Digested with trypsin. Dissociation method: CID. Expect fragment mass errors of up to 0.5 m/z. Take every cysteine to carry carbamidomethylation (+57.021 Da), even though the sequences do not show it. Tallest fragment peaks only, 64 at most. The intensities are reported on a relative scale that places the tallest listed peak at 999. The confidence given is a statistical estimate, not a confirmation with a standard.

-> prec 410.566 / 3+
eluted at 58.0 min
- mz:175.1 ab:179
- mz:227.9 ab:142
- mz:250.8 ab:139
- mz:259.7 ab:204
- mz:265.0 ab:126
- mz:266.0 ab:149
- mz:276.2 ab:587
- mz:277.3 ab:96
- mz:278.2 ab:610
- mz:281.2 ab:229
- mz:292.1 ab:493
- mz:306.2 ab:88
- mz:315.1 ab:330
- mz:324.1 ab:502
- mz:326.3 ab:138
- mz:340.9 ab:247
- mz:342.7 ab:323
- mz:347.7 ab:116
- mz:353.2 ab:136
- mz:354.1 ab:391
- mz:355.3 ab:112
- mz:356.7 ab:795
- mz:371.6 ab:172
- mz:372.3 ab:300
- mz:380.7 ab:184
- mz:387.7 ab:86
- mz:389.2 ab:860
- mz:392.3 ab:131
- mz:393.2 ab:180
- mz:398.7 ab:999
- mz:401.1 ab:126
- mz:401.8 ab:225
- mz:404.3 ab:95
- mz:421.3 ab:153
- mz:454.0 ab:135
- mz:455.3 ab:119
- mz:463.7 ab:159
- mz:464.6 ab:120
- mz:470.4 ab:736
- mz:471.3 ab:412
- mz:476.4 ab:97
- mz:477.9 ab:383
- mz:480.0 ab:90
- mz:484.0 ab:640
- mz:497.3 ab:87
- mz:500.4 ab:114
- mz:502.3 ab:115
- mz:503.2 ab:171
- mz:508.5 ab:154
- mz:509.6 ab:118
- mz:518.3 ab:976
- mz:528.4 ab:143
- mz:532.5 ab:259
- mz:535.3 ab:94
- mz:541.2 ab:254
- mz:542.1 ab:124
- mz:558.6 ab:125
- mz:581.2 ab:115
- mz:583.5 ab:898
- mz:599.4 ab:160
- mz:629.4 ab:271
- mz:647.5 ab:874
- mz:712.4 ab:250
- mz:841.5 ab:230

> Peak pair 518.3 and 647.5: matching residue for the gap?
The distance between the peaks is 129.2, which fits the residue mass of glutamate (E), 129.0.

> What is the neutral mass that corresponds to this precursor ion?
M = (m/z − 1.00728) × 3 = 1228.676 Da.

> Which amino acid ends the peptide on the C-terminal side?
Arginine, symbol R.

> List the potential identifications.
AREIIEEITR
Probability correct: 0.99
Competing matches: none found

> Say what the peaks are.
y4 518.3, b5 583.5, y5 647.5, y3 389.2, b6^2 356.7, b4 470.4, y2 276.2, y5^2 324.1, b5^2 292.1, b8^2 477.9, b6 712.4, b7 841.5, y4^2 259.7, y6^2 380.7, y1 175.1, b7^2 421.3, b9^2 528.4, y8^2 502.3

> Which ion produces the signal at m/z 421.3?
Peak at m/z 421.3, assigned b7^2: the first 7 residues (AREIIEE), charge 2+.

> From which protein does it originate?
Polyribonucleotide nucleotidyltransferase (pnp, A6QGH3), residues 612 to 621.

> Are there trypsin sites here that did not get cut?
The sequence shows 1: after R2.

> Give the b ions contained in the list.
b4, b5, b6, b7, b8 and b9.